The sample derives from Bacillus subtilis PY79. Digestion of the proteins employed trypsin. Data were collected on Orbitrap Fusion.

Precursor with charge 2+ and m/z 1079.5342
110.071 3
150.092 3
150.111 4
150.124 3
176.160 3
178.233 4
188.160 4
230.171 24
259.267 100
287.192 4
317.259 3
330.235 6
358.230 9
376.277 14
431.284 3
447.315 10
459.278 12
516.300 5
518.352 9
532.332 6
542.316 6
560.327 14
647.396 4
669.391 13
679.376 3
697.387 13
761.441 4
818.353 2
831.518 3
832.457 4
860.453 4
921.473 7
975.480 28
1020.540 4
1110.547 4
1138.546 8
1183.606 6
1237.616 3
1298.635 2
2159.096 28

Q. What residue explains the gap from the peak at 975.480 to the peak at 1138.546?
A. The difference is 163.066, which corresponds to tyrosine (Y), residue mass 163.063.

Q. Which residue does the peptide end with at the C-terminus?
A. Lysine (K).

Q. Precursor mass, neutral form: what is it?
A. 2157.054 Da, calculated as (m/z − 1.00728) × 2.

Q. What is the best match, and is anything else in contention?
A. (tmt)-GATTHYDYVC(cam)NEAAK(tmt)
ID confidence: very strong, 99%
Other possibilities: n/a

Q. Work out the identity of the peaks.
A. 110.071 = H immonium | 230.171 = tag ion | 287.192 = b1 | 330.235 = a2 | 358.230 = b2 | 376.277 = y1 | 431.284 = a3 | 447.315 = y2 | 459.278 = b3 | 518.352 = y3 | 532.332 = a4 | 542.316 = b4-H2O | 560.327 = b4 | 647.396 = y4 | 669.391 = a5 | 679.376 = b5-H2O | 697.387 = b5 | 761.441 = y5 | 832.457 = a6 | 860.453 = b6 | 921.473 = y6 | 975.480 = b7 | 1020.540 = y7 | 1110.547 = a8 | 1138.546 = b8 | 1183.606 = y8 | 1237.616 = b9 | 1298.635 = y9

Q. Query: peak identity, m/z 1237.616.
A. It is b9 at m/z 1237.616: the first 9 residues (GATTHYDYV), charge 1+.